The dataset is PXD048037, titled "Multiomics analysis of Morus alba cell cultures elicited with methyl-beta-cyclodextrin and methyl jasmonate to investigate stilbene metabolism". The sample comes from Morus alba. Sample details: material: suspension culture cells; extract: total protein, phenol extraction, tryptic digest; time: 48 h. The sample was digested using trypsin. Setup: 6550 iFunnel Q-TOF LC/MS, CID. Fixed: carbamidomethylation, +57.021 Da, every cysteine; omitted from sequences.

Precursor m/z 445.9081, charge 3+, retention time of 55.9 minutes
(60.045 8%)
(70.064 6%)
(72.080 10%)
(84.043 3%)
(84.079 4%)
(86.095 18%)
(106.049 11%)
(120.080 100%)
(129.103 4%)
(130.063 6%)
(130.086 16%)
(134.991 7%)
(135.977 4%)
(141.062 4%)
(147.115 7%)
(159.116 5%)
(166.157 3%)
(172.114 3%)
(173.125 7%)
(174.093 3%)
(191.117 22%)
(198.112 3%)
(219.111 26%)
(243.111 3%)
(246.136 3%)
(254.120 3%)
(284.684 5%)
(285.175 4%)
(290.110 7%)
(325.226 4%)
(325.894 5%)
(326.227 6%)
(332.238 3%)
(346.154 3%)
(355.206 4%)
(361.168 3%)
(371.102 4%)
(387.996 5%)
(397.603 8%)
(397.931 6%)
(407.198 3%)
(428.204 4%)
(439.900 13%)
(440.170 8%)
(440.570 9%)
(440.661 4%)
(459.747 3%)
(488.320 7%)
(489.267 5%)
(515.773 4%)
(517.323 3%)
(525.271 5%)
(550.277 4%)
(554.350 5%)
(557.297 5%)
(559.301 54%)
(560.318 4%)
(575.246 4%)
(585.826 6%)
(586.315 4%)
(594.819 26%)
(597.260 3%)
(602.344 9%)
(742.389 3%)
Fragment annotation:
y1 +K	147.115
y4 +WAL	517.323
y9 2+	559.301
y10 2+ +A	594.819
b2 +FA	219.111
y1-H2O	129.103
y1-NH3	130.086
y10-H2O 2+	585.826
y10-NH3 2+	586.315
a2	191.117
prec-H2O 3+	439.900
Imm-S	60.045
Imm-E-H2O	84.043
Imm-L/I	86.095
Imm-F	120.080
Best match: FASLRDEWALK
Match confidence: 90%
Mods: none
Chemical formula: C62H94N16O17
Monoisotopic mass: 1334.6983 Da
Bonds covered: 4 of 10
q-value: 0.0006
Neutral mass: 1334.702 Da